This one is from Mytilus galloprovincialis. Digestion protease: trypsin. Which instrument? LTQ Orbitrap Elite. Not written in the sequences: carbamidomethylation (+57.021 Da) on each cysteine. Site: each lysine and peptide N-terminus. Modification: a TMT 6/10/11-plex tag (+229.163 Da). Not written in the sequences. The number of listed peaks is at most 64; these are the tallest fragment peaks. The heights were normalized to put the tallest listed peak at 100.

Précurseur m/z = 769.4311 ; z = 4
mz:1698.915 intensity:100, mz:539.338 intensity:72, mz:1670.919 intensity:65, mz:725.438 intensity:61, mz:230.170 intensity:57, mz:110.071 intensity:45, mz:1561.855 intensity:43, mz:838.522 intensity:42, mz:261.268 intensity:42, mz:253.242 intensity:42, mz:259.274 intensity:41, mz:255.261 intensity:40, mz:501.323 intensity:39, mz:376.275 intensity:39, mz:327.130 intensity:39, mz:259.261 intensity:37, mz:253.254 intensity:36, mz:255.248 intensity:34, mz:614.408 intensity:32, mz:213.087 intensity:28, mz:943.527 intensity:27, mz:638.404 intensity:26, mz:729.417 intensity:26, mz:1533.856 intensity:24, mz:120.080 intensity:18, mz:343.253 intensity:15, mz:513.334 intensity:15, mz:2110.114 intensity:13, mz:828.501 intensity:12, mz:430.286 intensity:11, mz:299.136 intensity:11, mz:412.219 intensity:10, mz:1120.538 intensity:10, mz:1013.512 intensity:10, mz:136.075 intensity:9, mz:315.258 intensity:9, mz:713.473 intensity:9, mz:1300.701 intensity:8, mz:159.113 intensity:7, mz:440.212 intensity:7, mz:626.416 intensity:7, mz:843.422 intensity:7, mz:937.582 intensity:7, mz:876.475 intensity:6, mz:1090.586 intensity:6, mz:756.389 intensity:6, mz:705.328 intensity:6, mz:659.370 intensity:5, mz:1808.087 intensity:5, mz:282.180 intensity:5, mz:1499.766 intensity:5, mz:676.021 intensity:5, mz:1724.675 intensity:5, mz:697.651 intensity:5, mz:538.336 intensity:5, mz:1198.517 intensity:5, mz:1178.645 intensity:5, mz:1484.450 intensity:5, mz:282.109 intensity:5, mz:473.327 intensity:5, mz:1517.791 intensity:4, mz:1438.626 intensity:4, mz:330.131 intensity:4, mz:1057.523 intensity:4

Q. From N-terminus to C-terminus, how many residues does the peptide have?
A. The peptide is 23 residues long.

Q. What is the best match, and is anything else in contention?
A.
* LSALVDDFARPFHPDNLVLSVYK (99%)

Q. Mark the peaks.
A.
* 1698.915 = b13
* 539.338 = y2
* 1670.919 = a13
* 725.438 = y4
* 230.170 = tag ion
* 110.071 = H immonium
* 1561.855 = b12
* 838.522 = y5
* 501.323 = b3
* 376.275 = y1
* 327.130 = internal PDN
* 614.408 = b4
* 213.087 = internal PD
* 943.527 = b7
* 638.404 = y3
* 1533.856 = a12
* 120.080 = F immonium
* 343.253 = b1
* 828.501 = b6
* 430.286 = b2
* 136.075 = Y immonium
* 315.258 = a1
* 713.473 = b5
* 1300.701 = b10-NH3
* 440.212 = internal PDNL
* 937.582 = y6
* 1090.586 = b8
* 659.370 = b10++
* 473.327 = a3
* 330.131 = internal VDD

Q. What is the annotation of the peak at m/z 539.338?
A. Peak m/z 539.338 -> y2: the last 2 residues (YK), charge 1+.